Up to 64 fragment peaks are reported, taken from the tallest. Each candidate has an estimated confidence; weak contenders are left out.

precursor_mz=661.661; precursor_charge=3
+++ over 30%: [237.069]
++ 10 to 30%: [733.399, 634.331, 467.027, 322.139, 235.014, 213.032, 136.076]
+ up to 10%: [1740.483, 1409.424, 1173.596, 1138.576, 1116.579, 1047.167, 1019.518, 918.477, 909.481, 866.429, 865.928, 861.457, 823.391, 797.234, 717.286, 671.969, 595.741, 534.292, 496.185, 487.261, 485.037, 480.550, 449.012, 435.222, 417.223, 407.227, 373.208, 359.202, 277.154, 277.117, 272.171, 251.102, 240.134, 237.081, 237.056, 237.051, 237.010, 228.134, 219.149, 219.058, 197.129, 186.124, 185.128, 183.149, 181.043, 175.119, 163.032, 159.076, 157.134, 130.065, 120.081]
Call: TGYLVEM(ox)GPTGQVFQSPR - 99%
Monoisotopic mass: 1981.9568 Da
Intensity explained: 31%
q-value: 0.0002
From protein: Phosphate ABC transporter ATP-binding protein (THSYN_30845, A0A2K8UIF4)
Location: 244-261
Protein's organism: Candidatus Thiodictyon
Observed mass: 1981.961 Da
Order not fixed by the main ion series: T1-G2, E6-M7
Fragment annotation: {"120.08": "Imm-F", "136.08": "Imm-Y", "159.08": "b2", "175.12": "y1", "272.17": "y2", "322.14": "b3", "359.20": "y3", "407.23": "a4", "435.22": "b4", "487.26": "y4", "534.29": "b5", "634.33": "y5", "733.40": "y6", "861.46": "y7", "918.48": "y8", "1019.52": "y9", "1116.58": "y10", "1173.60": "y11"}

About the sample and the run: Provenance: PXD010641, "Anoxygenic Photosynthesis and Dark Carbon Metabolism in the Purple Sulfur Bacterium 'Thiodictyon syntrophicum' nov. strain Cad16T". Sampled organism(s): Candidatus Thiodictyon syntrophicum str. Cad16. Experimental condition: strain: Cad16T; genome: GCA_002813775.1; material: cells from in situ dialysis bag culture; medium: autotrophic Pfennig's medium II; setting: Lake Cadagno chemocline, in situ. The protease used was trypsin. The mass spectrometer used was Q Exactive, with HCD as the fragmentation method.